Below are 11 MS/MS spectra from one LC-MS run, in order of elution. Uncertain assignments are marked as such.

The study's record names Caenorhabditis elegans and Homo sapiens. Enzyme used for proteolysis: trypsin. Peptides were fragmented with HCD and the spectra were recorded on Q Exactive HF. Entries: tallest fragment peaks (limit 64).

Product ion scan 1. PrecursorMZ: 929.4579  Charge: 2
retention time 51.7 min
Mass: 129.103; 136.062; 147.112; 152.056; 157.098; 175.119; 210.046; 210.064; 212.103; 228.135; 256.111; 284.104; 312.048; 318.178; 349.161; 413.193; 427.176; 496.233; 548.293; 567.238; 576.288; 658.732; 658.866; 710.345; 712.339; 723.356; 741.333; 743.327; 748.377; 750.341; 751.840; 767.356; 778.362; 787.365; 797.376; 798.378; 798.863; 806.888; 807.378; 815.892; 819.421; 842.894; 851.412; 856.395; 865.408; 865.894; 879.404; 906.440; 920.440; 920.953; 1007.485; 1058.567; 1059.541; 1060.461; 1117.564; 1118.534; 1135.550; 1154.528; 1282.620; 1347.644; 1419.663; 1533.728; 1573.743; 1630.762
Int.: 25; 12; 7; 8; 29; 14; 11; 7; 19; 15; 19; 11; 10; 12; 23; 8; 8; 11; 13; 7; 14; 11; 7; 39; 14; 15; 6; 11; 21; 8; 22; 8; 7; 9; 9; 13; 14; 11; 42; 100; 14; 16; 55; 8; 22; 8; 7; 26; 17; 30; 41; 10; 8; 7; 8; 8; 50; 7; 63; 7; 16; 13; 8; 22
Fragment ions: 815.892 -> y14++, 1282.620 -> y11, 851.412 -> b8, 1135.550 -> y10, 807.378 -> y14-NH3++, 1007.485 -> y9, 710.345 -> y12++, 920.953 -> p-NH3++, 157.098 -> b2, 906.440 -> y8, 129.103 -> a2, 349.161 -> PNH internal, 1630.762 -> y14, 748.377 -> y6, 212.103 -> PN internal, 920.440 -> p-H2O++, 1419.663 -> y12, 842.894 -> y15-NH3++, 723.356 -> b7, 228.135 -> b3, 819.421 -> y7, 576.288 -> b6, 548.293 -> a6, 1533.728 -> y13, 496.233 -> PNHF internal, 806.888 -> y14-H2O++, 1117.564 -> y10-H2O, 413.193 -> HFQ internal, 856.395 -> b16++, 767.356 -> y13++, 1118.534 -> y10-NH3, 778.362 -> b15++, 147.112 -> y1
Peptide call: GVAPNHFQTSAGN[Deamidated]C[Carbamidomethyl]LRK
Probability correct: 85%
Error: +3.3 ppm
Source protein: Small ribosomal subunit protein eS19 (rps-19, O18650)

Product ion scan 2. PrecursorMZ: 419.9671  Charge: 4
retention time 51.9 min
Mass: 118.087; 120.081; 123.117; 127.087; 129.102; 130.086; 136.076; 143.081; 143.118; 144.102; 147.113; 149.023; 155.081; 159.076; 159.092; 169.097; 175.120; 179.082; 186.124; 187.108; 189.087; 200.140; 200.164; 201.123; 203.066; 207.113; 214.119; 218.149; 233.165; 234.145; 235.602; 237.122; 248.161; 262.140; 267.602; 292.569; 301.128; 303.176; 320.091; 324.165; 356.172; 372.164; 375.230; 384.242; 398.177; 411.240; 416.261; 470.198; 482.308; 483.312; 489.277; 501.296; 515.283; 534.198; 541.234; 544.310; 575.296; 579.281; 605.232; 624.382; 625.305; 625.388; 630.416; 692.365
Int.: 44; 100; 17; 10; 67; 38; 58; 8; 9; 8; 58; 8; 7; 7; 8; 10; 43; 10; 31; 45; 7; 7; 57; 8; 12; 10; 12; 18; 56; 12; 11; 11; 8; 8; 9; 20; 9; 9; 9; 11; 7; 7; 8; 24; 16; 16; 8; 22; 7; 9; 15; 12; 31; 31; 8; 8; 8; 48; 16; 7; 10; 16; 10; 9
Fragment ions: 129.102 -> y1-H2O, 136.076 -> immonium Y, 147.113 -> y1, 130.086 -> y1-NH3, 534.198 -> b4, 384.242 -> y6++, 470.198 -> b4-CH4SO, 218.149 -> y2, 605.232 -> b5, 501.296 -> y8++, 214.119 -> AAA internal, 630.416 -> y5, 267.602 -> b4++, 201.123 -> y2-NH3, 541.234 -> b5-CH4SO, 200.140 -> y2-H2O, 372.164 -> AYH internal
Peptide call: M[Oxidation]RDDAAAYHK[Carboxymethyl]LLAK
Probability correct: 70%

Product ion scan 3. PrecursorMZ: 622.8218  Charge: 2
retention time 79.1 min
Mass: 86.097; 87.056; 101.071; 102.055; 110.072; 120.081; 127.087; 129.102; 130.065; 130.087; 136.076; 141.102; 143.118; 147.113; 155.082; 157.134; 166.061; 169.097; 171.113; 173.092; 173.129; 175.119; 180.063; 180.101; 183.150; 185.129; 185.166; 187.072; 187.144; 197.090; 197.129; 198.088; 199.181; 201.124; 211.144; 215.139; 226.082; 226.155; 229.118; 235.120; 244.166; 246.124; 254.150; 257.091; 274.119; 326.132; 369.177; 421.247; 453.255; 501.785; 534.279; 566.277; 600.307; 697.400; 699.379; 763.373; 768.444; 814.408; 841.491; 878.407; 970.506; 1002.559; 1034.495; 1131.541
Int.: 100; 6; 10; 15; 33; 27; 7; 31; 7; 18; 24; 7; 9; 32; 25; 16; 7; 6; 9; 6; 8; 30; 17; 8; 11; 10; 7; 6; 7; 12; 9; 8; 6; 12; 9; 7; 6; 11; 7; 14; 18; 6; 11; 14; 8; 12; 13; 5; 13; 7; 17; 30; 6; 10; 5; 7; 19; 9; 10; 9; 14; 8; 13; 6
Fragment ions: 86.097 -> immonium L/I, 175.119 -> y1, 566.277 -> y10++, 534.279 -> y10-CH4SO++, 102.055 -> immonium E, 369.177 -> PGVD internal, 1034.495 -> y9, 183.150 -> a2, 254.150 -> PGV internal, 878.407 -> y7, 814.408 -> y7-CH4SO, 211.144 -> b2, 763.373 -> y6, 1131.541 -> y10, 87.056 -> immonium N, 600.307 -> y5-CH4SO, 699.379 -> y6-CH4SO
Peptide call: IPGVDVM[Oxidation]NVER
Probability correct: 65%

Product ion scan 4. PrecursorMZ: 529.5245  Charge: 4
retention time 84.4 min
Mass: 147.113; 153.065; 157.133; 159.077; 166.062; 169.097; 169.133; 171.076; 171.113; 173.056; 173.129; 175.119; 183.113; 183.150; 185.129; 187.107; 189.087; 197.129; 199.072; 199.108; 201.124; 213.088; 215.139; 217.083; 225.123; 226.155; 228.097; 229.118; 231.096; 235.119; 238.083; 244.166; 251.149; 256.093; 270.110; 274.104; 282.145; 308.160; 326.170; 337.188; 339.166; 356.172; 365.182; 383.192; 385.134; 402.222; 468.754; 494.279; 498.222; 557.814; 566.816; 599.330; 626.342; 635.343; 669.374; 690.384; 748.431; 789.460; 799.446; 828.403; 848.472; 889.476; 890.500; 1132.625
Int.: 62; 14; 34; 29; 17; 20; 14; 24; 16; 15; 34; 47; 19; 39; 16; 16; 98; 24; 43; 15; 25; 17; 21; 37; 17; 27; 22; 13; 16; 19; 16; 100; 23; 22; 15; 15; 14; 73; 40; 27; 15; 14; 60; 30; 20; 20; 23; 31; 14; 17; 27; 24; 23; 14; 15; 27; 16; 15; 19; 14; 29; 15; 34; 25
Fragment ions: 244.166 -> y2, 189.087 -> a2, 147.113 -> y1, 199.072 -> b2-H2O, 217.083 -> b2, 566.816 -> y10++, 226.155 -> y2-H2O, 1132.625 -> y10, 599.330 -> y5, 626.342 -> y11-H2O++, 468.754 -> y8++, 256.093 -> TDG-H2O internal, 799.446 -> y7, 557.814 -> y10-H2O++, 748.431 -> y13++, 274.104 -> TDG internal, 635.343 -> y11++, 356.172 -> AFH internal
Peptide call: DTDGTELIHPVHTVAFHPK isolated at M+1
Probability correct: 99%
Source protein: Mitotic checkpoint protein bub-3 (bub-3, Q9XWH0)

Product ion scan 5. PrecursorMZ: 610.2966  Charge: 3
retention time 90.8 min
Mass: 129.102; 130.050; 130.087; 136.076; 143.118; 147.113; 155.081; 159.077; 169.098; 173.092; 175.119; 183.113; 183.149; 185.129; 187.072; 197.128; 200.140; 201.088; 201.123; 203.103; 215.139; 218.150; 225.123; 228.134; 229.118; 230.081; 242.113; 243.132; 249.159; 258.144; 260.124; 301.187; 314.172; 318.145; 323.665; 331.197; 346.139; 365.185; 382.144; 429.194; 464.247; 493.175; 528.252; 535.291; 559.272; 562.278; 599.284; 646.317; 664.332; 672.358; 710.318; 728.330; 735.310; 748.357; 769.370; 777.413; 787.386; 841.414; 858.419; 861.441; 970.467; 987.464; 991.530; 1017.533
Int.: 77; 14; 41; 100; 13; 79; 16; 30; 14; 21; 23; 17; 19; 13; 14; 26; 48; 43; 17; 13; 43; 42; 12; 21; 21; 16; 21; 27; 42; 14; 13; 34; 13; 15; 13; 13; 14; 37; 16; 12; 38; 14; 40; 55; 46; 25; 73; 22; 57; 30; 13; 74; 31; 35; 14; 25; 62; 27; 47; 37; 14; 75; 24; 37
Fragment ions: 136.076 -> immonium Y, 147.113 -> y1, 129.102 -> y1-H2O, 987.464 -> b9, 728.330 -> y6, 599.284 -> y5, 787.386 -> b7, 664.332 -> y6-CH4SO, 535.291 -> y5-CH4SO, 200.140 -> y2-H2O, 858.419 -> b8, 559.272 -> b5, 201.088 -> EA internal, 215.139 -> EL-CO internal, 218.150 -> y2, 130.087 -> y1-NH3, 528.252 -> y4, 464.247 -> y4-CH4SO, 365.185 -> y3, 301.187 -> y3-CH4SO, 672.358 -> b6, 159.077 -> DA-CO internal, 243.132 -> EL internal, 841.414 -> y7, 777.413 -> y7-CH4SO, 173.092 -> EA-CO internal, 229.118 -> LD internal, 201.123 -> y2-NH3, 382.144 -> AYM[Oxidation] internal, 769.370 -> b7-H2O, 187.072 -> DA internal, 331.197 -> a3, 710.318 -> y6-H2O, 314.172 -> AEL internal, 225.123 -> EL-H2O internal
Peptide call: KTEAELDAELEAYM[Oxidation]AK isolated at M+1
Probability correct: 99%
Source protein: Chromatin target of PRMT1 protein C-terminal domain-containing protein (aly-3, Q21559)

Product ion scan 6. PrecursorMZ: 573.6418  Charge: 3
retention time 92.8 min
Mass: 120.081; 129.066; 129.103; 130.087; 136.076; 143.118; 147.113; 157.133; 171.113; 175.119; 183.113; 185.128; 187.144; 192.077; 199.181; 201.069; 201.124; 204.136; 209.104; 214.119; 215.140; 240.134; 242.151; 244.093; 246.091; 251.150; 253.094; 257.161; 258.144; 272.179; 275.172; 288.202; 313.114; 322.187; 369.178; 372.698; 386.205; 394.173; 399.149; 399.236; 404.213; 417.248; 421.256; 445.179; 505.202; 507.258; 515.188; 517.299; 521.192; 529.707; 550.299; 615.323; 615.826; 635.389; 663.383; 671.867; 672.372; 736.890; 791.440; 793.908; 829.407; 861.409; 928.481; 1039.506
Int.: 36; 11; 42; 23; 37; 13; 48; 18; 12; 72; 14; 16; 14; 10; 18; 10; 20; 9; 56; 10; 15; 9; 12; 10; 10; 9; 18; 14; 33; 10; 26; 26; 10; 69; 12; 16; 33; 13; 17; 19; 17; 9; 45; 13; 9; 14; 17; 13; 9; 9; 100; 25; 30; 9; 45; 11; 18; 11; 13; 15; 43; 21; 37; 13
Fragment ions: 550.299 -> b5, 322.187 -> b3, 209.104 -> b2, 147.113 -> y1, 663.383 -> b6, 421.256 -> b4, 829.407 -> y8, 129.103 -> y1-H2O, 928.481 -> y9, 258.144 -> y2-NH3, 386.205 -> y3-H2O, 275.172 -> y2, 130.087 -> y1-NH3, 404.213 -> y3, 215.140 -> TI internal, 257.161 -> y2-H2O, 187.144 -> TI-CO internal, 1039.506 -> y10-NH3, 517.299 -> y4, 791.440 -> b7, 242.151 -> IQ internal, 313.114 -> N[Ammonia-loss]GGT internal, 635.389 -> a6, 251.150 -> HL internal
Peptide call: AHLVEIQVN[Ammonia-loss]GGTIEQK
Probability correct: 70%

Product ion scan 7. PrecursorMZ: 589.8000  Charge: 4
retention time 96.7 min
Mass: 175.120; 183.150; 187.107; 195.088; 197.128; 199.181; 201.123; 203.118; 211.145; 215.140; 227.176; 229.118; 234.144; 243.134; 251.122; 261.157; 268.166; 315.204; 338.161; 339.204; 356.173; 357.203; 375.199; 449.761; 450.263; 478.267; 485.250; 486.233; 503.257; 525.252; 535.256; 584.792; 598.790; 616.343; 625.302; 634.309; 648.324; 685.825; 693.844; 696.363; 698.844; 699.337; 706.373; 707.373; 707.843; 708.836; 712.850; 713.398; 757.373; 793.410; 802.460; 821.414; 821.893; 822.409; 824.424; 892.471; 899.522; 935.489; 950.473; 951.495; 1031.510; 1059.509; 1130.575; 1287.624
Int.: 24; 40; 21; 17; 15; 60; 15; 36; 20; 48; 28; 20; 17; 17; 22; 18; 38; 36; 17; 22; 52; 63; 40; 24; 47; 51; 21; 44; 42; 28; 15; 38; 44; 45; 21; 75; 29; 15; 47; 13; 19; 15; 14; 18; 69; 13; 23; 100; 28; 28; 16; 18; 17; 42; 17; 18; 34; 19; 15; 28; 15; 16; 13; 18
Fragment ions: 713.398 -> y6, 634.309 -> b11++, 707.843 -> b12++, 357.203 -> y6++, 356.173 -> b3, 616.343 -> y5, 486.233 -> y4-NH3, 503.257 -> y4, 375.199 -> y3, 757.373 -> b13++, 339.204 -> PLQ internal, 485.250 -> y4-H2O, 625.302 -> b11-H2O++, 698.844 -> b12-H2O++, 261.157 -> y2, 824.424 -> y7-H2O, 338.161 -> b3-H2O, 821.893 -> b14++, 699.337 -> b12-NH3++, 535.256 -> b9++, 696.363 -> y6-NH3
Peptide call: FAHGEEELRPTFVEPLQNNK isolated at M+1
Probability correct: 99%
Source protein: CCCH-type zinc finger protein oma-1 (oma-1, G5EC86)

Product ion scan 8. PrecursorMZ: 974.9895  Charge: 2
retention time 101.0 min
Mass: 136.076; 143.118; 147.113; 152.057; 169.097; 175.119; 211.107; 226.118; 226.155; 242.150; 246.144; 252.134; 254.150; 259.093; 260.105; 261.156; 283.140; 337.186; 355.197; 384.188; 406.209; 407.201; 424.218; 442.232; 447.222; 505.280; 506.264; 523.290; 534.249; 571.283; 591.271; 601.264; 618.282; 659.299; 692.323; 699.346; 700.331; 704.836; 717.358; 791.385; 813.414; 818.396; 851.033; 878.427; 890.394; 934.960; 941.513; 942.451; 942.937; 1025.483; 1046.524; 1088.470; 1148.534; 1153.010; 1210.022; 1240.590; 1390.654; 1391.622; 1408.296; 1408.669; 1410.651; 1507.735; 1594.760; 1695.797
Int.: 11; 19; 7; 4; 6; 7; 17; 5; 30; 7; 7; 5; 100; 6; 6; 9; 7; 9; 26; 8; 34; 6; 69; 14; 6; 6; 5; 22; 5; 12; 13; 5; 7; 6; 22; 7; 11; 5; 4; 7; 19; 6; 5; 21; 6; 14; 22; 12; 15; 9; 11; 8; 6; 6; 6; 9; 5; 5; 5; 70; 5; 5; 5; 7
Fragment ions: 254.150 -> b2, 1408.669 -> y14, 424.218 -> b4-H2O, 226.155 -> a2, 355.197 -> b3, 523.290 -> b5-H2O, 692.323 -> y7, 878.427 -> y9, 442.232 -> b4, 591.271 -> y6, 1240.590 -> y12, 261.156 -> y2, 337.186 -> b3-H2O, 1025.483 -> y10, 384.188 -> PANT internal, 283.140 -> PAN internal, 791.385 -> y8, 1695.797 -> y17, 147.113 -> y1, 169.097 -> PA internal, 447.222 -> y4, 704.836 -> y14++, 1390.654 -> y14-H2O, 1391.622 -> y14-NH3, 534.249 -> y5, 1507.735 -> y15, 1594.760 -> y16
Peptide call: [Delta:H(2)C(2)]-VQTSVPANTFSVTGSADNK
Probability correct: 90%
Error: +5.5 ppm
Source protein: Transcription factor BTF3 homolog (icd-1, Q18885)

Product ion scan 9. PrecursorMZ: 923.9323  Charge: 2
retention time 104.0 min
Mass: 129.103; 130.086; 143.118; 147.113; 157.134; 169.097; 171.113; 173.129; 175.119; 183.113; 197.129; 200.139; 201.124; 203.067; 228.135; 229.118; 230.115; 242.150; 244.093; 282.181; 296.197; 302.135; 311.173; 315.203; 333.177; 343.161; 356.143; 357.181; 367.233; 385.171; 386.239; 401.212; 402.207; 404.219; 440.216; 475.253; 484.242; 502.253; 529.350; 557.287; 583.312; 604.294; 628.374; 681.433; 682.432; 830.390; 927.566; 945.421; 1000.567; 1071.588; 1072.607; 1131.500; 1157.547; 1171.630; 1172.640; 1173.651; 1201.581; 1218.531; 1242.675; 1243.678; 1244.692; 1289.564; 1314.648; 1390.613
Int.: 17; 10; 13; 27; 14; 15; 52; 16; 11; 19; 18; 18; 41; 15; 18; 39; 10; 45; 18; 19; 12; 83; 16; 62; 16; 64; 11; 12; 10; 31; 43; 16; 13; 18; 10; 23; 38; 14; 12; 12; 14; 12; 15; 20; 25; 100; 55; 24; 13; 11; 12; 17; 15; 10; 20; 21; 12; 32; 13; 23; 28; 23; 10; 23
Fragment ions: 830.390 -> y8, 343.161 -> b3, 201.124 -> a2, 229.118 -> b2, 1218.531 -> y11, 147.113 -> y1, 945.421 -> y9, 1289.564 -> y12, 1390.613 -> y13, 475.253 -> y5, 404.219 -> y4, 1131.500 -> y10, 129.103 -> y1-H2O, 333.177 -> y3, 604.294 -> y6, 557.287 -> b5, 356.143 -> PEE internal, 130.086 -> y1-NH3
Peptide call: VENLTASWDPEEAAGEK isolated at M+1
Probability correct: 99%
Source protein: Multidrug resistance protein mrp-7 (mrp-7, Q9U2G5)

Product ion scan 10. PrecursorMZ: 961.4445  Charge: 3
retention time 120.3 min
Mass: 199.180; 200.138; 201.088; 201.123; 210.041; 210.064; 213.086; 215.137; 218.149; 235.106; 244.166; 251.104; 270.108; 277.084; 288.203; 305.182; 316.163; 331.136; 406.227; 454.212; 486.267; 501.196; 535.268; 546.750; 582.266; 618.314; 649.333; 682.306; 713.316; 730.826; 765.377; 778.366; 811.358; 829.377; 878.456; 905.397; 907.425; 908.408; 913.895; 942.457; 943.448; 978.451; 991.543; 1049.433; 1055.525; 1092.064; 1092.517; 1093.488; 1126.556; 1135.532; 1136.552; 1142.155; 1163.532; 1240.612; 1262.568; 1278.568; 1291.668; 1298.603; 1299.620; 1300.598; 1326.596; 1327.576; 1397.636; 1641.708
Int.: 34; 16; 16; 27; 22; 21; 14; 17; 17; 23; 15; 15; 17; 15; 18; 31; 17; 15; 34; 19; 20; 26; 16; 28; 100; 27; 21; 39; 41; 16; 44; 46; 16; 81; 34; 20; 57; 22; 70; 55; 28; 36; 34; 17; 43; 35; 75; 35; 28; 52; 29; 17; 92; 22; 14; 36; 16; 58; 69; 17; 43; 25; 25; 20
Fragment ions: 582.266 -> b10++, 1163.532 -> b10, 829.377 -> y7, 913.895 -> b16++, 1298.603 -> a11, 907.425 -> b7, 942.457 -> y8, 1135.532 -> a10, 778.366 -> b6, 765.377 -> y7-CH4SO, 1326.596 -> b11, 1055.525 -> y9, 682.306 -> y6, 978.451 -> b8, 406.227 -> y4, 878.456 -> y8-CH4SO, 991.543 -> y9-CH4SO, 305.182 -> y3, 943.448 -> y17-H2O++, 546.750 -> b9++, 201.123 -> y2-NH3, 1397.636 -> b12, 235.106 -> AY internal, 1240.612 -> y11, 649.333 -> b5, 486.267 -> b4, 1641.708 -> b14, 905.397 -> b16-NH3++, 454.212 -> b7++, 316.163 -> b5-H2O++, 218.149 -> y2, 200.138 -> y2-H2O, 811.358 -> y7-H2O, 535.268 -> y5, 201.088 -> EA internal, 277.084 -> M[Oxidation]E internal
Peptide call: RTVEYEEANAYAEDNALLFM[Oxidation]ETSAK isolated at M+1
Probability correct: 98%
Source protein: small monomeric GTPase (rab-5, P91857)

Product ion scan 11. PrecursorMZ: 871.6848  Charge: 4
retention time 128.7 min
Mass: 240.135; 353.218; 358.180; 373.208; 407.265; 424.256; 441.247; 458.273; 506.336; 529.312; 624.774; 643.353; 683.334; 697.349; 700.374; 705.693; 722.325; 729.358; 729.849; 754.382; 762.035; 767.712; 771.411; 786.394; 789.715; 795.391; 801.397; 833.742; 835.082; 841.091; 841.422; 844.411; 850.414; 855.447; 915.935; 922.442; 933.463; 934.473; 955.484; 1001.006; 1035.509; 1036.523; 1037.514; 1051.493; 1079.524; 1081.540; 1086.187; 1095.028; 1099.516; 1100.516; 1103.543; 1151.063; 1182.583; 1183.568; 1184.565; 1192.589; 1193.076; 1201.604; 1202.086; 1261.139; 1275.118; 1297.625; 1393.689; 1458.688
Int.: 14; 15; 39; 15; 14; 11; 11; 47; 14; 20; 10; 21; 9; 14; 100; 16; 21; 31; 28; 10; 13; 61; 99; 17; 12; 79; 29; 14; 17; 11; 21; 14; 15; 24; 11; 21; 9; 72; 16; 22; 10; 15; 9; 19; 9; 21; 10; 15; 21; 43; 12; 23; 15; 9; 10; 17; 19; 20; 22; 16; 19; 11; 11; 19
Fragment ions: 700.374 -> y7, 771.411 -> y8, 934.473 -> y9, 767.712 -> b20+++, 458.273 -> y4, 729.358 -> b19+++, 801.397 -> b21+++, 855.447 -> b14++, 1151.063 -> b20++, 1001.006 -> b17++, 643.353 -> y6, 1081.540 -> y10, 1201.604 -> b21++, 529.312 -> y5, 1193.076 -> b21-NH3++, 1275.118 -> b22++, 1192.589 -> b21-H2O++, 705.693 -> b18+++, 955.484 -> b8, 1182.583 -> y11, 850.414 -> b22+++, 1103.543 -> b30+++, 1297.625 -> y12, 441.247 -> y4-NH3, 754.382 -> y8-NH3, 1086.187 -> y29+++
Peptide call: LLEDVRNDLEELNRPGHNADTFYAGNAPVSR isolated at M+1
Probability correct: 98%
Source protein: Major facilitator superfamily (MFS) profile domain-containing protein (mct-2, Q9UAT3)